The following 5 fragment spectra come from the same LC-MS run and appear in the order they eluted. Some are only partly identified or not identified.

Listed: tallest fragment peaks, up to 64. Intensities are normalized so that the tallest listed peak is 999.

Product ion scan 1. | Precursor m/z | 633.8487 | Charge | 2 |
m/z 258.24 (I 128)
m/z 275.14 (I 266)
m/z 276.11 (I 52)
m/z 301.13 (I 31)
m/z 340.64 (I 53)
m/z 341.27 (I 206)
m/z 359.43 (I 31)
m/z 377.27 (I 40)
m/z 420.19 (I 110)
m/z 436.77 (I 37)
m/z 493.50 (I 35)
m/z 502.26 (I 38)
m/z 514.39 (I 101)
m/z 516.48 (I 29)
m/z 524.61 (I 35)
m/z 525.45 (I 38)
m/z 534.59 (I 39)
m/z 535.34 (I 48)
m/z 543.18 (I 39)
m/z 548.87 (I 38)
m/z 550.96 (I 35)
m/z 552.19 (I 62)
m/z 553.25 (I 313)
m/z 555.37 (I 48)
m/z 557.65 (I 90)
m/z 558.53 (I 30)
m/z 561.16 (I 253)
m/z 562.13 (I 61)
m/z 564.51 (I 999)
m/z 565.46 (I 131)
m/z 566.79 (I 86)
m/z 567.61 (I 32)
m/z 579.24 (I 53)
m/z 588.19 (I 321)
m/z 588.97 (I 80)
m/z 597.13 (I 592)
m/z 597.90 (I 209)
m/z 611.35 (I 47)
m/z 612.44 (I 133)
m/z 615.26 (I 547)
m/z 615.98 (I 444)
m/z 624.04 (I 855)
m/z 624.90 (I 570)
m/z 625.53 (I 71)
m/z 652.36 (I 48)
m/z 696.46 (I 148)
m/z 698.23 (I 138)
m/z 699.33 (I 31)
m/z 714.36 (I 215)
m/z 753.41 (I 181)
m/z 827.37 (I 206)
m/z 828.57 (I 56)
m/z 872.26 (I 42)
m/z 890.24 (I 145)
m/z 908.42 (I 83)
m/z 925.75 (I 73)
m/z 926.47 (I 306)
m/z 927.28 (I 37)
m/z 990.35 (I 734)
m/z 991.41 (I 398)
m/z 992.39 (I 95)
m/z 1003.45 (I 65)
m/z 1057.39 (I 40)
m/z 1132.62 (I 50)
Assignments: y(3) 341.27, y(5) 553.25, y(6) 652.36, y(7) 753.41, y(9) 1003.45, y(9)^2 502.26, y(10) 1132.62, y(10)^2 566.79, b(3) 377.27, b(4) 514.39, b(5) 615.26, b(6) 714.36, b(8) 926.47, b(9) 1057.39, b(6)-H2O 696.46, b(8)-H2O 908.42, b(8) 13C 927.28
Leading candidate: K[Label:13C(6)]EIHTVPDMGK[Label:13C(6)] - confident
Bonds covered: 8 of 10
Protein's organism: Mus musculus
Neutral mass: 1265.683 Da
Stretches of unproven order: P7-D8, G10-K11

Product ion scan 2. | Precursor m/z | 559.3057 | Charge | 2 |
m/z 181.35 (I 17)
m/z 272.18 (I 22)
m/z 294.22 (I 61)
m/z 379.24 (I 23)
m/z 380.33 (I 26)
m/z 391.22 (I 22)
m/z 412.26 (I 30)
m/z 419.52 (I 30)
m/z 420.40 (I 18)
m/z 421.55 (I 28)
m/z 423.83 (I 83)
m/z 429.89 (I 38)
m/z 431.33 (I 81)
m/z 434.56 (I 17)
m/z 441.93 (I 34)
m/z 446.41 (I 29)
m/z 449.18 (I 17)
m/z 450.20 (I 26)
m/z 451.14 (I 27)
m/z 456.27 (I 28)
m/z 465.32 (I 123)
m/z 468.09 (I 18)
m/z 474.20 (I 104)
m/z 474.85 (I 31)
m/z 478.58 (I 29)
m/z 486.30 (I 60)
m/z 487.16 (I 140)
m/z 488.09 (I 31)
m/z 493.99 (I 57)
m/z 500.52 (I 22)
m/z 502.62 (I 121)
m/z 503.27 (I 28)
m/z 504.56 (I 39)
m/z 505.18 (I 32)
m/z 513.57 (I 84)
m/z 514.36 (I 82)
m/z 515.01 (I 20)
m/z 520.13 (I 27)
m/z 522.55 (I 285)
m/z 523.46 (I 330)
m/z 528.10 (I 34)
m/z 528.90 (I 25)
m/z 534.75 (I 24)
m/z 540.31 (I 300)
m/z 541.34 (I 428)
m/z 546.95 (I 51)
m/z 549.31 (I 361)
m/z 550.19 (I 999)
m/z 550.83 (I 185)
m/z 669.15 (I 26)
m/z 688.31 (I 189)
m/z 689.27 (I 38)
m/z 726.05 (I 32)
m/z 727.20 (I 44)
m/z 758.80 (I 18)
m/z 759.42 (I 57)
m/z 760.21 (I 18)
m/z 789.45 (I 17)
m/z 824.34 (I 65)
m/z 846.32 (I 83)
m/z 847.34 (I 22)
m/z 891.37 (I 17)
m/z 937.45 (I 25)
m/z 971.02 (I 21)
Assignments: y(2) 294.22, y(3) 431.33, y(6) 688.31, y(7) 759.42, y(7)^2 380.33, y(8) 846.32, y(8)^2 423.83, y(9)^2 474.20, y(10)^2 502.62, b(3) 272.18, b(9) 824.34, b(10) 937.45, y(9)-H2O^2 465.32, b(5)-H2O 412.26, b(6)-H2O or y(5)-H2O 541.34, parent-H2O^2 550.19, y(6) 13C 689.27, y(8) 13C 847.34
Leading candidate: LGTSAEGAHLR[Label:13C(6)] - confident
Bonds covered: 8 of 10
Protein's organism: Mus musculus
Neutral mass: 1116.597 Da
Stretches of unproven order: E6-A8

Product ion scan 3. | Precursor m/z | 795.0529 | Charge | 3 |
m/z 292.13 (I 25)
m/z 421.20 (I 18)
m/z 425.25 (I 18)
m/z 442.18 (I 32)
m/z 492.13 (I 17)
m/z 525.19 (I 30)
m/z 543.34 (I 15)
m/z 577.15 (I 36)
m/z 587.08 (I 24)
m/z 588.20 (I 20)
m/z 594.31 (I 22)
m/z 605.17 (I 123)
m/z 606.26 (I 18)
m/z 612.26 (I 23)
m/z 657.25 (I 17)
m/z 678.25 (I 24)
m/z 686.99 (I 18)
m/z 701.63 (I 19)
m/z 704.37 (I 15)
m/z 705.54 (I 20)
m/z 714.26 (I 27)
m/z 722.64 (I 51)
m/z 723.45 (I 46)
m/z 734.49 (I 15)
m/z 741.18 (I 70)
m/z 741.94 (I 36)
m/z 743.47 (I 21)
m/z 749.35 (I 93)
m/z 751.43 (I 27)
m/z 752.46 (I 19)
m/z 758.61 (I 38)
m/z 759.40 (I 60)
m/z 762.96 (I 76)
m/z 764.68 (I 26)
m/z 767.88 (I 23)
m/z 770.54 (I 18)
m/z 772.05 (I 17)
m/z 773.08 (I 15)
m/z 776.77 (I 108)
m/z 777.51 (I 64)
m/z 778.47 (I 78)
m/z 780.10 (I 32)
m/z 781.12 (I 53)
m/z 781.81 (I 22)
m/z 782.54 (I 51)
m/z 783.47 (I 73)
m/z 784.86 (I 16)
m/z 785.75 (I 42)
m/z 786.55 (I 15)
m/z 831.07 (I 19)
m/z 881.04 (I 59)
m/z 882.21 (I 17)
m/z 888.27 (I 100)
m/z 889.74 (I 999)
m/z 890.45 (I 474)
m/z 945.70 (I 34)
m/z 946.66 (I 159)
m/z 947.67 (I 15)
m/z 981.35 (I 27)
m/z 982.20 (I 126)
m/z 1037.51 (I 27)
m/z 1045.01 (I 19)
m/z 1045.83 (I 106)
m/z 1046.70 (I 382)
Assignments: y(19)^2 946.66, y(20)^2 982.20, y(21)^2 1046.70, b(2) 292.13, b(5) or y(12)^2 605.17, y(18)^2 or b(18)-H2O^2 889.74
Leading candidate: YQEALPTVANSTGPHAASC[Carbamidomethyl]FGAK[Label:13C(6)] - fairly confident
Bonds covered: 3 of 22
Neutral mass: 2382.137 Da
Stretches of unproven order: Y1-Q2, L5-K23

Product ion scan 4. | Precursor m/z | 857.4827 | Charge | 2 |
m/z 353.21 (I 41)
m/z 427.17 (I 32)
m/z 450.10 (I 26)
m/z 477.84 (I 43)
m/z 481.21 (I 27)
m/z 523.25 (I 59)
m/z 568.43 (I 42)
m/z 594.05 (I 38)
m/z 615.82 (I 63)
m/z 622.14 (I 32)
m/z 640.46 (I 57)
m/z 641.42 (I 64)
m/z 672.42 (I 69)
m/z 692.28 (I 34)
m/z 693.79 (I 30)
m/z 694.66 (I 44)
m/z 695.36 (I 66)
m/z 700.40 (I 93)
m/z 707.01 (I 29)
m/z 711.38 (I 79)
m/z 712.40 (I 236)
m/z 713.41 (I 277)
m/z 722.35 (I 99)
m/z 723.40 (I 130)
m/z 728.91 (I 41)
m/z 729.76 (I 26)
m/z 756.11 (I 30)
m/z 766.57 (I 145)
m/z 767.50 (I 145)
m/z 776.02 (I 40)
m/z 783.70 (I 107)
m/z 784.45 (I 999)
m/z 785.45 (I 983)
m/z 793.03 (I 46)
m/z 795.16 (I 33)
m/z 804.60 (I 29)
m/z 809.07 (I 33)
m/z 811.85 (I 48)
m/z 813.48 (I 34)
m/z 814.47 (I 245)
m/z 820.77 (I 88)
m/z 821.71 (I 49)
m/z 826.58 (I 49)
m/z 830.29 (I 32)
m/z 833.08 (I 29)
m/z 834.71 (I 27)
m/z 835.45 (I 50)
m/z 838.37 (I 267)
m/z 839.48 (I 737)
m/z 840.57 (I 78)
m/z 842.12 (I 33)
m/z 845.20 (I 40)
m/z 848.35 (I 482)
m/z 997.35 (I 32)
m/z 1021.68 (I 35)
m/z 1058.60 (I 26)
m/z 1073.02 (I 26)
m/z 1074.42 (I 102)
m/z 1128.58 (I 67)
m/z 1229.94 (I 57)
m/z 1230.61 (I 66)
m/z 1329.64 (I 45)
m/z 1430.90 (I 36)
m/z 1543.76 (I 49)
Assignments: y(4) 481.21, y(5) 568.43, y(9) 1074.42, y(11) 1230.61, y(11)^2 615.82, y(12)^2 672.42, y(13)^2 728.91, y(14)^2 793.03, b(6) 640.46, b(3)-H2O 353.21, b(5)-H2O 523.25, b(10)-H2O 1128.58, b(12)-H2O 1329.64, b(14)-H2O 1543.76, parent-H2O^2 848.35
Leading candidate: EQLLGVQQHLSNTLK[Label:13C(6)] - confident
Bonds covered: 7 of 14
Protein's organism: Mus musculus
Neutral mass: 1712.951 Da
Stretches of unproven order: G5-V6, Q7-L10, N12-K15

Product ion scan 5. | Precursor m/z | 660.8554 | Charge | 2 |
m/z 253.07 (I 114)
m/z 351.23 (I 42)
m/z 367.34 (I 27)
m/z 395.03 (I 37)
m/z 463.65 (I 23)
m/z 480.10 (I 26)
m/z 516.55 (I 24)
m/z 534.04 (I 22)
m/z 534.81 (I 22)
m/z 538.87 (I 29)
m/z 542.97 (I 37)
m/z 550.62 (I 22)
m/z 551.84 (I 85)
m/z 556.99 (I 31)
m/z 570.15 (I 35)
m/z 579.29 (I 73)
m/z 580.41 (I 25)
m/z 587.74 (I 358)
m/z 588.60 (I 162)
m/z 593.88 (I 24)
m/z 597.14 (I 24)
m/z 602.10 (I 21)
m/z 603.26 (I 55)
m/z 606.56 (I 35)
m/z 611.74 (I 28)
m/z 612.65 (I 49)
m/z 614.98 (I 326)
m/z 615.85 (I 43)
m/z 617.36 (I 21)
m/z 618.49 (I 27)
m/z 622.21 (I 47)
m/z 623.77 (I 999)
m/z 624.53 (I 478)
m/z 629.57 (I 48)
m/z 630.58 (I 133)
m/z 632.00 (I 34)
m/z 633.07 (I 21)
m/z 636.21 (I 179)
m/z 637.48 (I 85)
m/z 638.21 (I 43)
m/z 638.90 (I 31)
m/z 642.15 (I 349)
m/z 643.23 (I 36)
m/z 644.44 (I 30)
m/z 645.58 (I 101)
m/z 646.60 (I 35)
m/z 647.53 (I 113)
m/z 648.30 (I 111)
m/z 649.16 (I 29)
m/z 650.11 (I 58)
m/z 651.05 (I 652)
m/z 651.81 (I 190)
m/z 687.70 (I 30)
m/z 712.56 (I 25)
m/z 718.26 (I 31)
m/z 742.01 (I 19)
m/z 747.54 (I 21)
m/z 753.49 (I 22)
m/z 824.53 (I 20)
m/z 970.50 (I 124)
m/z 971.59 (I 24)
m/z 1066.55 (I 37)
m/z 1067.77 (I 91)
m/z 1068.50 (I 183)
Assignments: y(3) 351.23, y(8) 824.53, y(10) 1068.50, b(2) 253.07, b(9) 970.50, b(10) 1067.77
Leading candidate: DHPFGFVAVPTK[Label:13C(6)] - tentative
Neutral mass: 1319.696 Da

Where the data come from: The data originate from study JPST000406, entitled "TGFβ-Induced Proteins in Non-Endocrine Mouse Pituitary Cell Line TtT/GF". The origin of the sample is Mus musculus. Experimental condition: strain: TtT/GF; material: cultured cells; silac mix: vehicle (light) and TGFβ (heavy); fraction: fraction 15. Digestion protease: trypsin. Acquisition was done on LTQ Orbitrap. Fragment tolerance: 0.5 m/z.